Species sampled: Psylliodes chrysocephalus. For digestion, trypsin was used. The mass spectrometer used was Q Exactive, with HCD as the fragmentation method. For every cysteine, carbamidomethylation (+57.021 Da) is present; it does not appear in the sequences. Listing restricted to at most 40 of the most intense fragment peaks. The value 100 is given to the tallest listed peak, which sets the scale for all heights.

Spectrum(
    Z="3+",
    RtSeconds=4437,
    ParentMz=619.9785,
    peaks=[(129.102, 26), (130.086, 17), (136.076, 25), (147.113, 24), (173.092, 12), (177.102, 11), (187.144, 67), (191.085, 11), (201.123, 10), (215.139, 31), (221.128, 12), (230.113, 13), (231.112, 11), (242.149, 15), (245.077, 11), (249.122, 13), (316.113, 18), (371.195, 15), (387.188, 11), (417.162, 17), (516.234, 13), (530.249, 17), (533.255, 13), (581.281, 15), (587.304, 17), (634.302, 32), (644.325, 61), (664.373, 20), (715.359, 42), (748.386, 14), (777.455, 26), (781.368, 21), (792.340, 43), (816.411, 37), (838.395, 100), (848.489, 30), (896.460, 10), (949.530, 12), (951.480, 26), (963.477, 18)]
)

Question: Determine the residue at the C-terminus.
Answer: K, lysine.

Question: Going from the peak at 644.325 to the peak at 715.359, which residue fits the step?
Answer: Measured gap 71.034 versus residue mass 71.037: a match to alanine (A).

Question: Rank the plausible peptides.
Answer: TLQLEYFFTAGPDEVK
Conf.: very strong, 99%

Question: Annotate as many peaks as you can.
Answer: y(1)-H2O (129.102), y(1)-NH3 (130.086), Imm-Y (136.076), y(1) (147.113), a(2) (187.144), b(2) (215.139), TAG internal (230.113), QLE internal (371.195), y(5) (587.304), y(6) (644.325), y(7) (715.359), b(6) (748.386), y(8) (816.411), y(9) (963.477)